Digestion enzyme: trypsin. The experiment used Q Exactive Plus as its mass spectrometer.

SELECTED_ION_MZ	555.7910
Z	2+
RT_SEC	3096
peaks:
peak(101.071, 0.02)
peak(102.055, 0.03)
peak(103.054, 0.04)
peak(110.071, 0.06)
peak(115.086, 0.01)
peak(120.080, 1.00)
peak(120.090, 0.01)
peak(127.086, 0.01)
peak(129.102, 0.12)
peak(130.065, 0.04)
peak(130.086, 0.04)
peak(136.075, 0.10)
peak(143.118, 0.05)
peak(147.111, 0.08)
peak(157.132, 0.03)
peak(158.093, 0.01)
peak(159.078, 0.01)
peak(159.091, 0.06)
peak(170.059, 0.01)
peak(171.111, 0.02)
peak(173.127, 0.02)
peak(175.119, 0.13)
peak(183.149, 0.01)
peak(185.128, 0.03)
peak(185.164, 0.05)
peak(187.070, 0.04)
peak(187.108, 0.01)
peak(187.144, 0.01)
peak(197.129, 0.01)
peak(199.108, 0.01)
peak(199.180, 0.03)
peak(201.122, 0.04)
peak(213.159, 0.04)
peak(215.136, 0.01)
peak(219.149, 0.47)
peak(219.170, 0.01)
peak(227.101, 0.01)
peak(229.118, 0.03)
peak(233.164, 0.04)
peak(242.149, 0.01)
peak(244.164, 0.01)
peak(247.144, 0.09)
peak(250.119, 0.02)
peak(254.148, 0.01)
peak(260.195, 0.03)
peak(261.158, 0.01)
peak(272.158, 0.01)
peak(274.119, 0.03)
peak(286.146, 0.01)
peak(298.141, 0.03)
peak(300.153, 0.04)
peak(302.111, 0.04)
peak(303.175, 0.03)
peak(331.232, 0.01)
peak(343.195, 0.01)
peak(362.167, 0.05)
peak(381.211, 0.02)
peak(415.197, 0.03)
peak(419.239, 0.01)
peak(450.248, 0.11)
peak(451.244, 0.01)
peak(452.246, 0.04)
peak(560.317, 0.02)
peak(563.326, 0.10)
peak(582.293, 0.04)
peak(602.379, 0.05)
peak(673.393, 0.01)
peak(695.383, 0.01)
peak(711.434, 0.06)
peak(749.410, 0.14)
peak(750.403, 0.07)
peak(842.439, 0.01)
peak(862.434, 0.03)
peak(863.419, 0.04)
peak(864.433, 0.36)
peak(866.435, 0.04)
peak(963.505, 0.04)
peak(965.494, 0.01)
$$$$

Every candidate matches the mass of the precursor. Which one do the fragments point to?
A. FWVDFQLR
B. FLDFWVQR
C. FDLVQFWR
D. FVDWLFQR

Answer: D
In terms of matched b and y ions, the counts are 3 for A, 4 for B, 2 for C and 9 for D.

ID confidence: secure, 99%
Annotation:
101.07: immonium Q
120.08: immonium F
158.09: y1-NH3+
159.09: immonium W
175.12: y1+
219.15: a2+
233.16: int(LF-CO)
247.14: b2+
261.16: int(LF)
274.12: int(DW-CO)
286.15: y2-NH3+
302.11: int(DW)
303.18: y2+
362.17: b3+
415.20: int(DWL)
450.25: y3+
563.33: y4+
749.41: y5+
864.43: y6+
963.51: y7+